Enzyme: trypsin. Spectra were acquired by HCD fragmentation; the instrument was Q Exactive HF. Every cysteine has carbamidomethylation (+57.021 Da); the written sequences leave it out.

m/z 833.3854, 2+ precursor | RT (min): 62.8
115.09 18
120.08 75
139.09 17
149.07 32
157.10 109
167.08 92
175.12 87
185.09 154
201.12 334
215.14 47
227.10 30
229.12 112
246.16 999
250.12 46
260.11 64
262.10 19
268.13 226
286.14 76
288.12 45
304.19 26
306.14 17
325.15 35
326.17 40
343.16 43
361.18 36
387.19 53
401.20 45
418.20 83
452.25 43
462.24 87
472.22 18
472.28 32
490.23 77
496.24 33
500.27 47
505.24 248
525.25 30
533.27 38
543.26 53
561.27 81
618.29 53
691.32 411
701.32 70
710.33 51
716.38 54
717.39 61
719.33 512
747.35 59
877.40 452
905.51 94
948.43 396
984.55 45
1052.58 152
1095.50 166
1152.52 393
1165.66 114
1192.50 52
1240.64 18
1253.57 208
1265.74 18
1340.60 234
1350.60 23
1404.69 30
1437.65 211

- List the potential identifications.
  DLPSTGFAWWSGN(+0.98)AR
How sure: high

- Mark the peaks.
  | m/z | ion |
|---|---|
| 175.12 | y1 |
| 246.16 | y2 |
| 361.18 | y3 |
| 418.20 | y4 |
| 505.24 | y5 |
| 691.32 | y6 |
| 877.40 | y7 |
| 948.43 | y8 |
| 1095.50 | y9 |
| 1152.52 | y10 |
| 1253.57 | y11 |
| 1340.60 | y12 |
| 1437.65 | y13 |
| 719.33 | y13^2+ |
| 229.12 | b2 |
| 326.17 | b3 |
| 618.29 | y11-18^2+ |
| 710.33 | y13-18^2+ |
| 496.24 | b5-18 |
| 201.12 | a2 |
| 157.10 | PS-28 internal |
| 167.08 | PS-18 internal |
| 185.09 | PS internal |
| 268.13 | PST-18 internal |
| 286.14 | PST internal |
| 306.14 | TGF internal |
| 343.16 | PSTG internal |
| 490.23 | PSTGF internal |
| 561.27 | PSTGFA internal |
| 120.08 | immonium F |

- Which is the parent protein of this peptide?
  Photosystem II CP43 reaction center protein (psbC, P09193), residues 14 to 28.

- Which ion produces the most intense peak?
  m/z 246.16 is due to y2, that is, the last 2 residues (AR), charge 1+.

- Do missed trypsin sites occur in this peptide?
  Count: 0.

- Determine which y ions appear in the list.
  y1, y2, y3, y4, y5, y6, y7, y8, y9, y10, y11, y12 and y13.